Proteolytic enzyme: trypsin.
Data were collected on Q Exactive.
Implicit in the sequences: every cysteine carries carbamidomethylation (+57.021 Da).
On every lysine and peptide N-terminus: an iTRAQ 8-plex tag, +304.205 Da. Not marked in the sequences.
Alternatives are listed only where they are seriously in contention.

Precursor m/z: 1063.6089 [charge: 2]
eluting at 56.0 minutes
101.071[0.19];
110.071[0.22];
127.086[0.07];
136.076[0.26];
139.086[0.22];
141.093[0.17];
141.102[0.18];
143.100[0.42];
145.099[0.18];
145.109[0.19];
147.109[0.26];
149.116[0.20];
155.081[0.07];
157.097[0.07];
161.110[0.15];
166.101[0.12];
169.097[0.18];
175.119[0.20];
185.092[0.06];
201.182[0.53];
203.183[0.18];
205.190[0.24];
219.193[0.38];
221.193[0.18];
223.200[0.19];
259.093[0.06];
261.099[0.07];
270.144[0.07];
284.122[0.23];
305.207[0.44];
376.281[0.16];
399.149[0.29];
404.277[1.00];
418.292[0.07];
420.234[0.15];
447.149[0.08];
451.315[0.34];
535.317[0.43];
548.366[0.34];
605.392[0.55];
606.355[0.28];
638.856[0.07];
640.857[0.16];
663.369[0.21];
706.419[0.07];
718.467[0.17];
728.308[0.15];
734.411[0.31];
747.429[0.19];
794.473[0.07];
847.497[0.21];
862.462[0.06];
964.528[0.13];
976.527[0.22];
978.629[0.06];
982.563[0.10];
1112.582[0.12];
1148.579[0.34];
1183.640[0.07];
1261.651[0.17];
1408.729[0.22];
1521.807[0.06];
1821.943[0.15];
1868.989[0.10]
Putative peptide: VMAGALEGDIFIGPK
How sure: favoured
Lower-ranked matches: VMAGALEGDLFIGPK (outside chance)
The I/L forms fit the peaks equally well.
Neutral mass: 2125.203 Da
Ions assigned (top candidate): 376.281 -> a1, 404.277 -> b1, 451.315 -> y1, 535.317 -> b2, 548.366 -> y2, 605.392 -> y3, 606.355 -> b3, 663.369 -> b4, 706.419 -> a5, 718.467 -> y4, 734.411 -> b5, 847.497 -> b6, 976.527 -> b7, 978.629 -> y6, 1148.579 -> b9, 1261.651 -> b10, 1408.729 -> b11, 1521.807 -> b12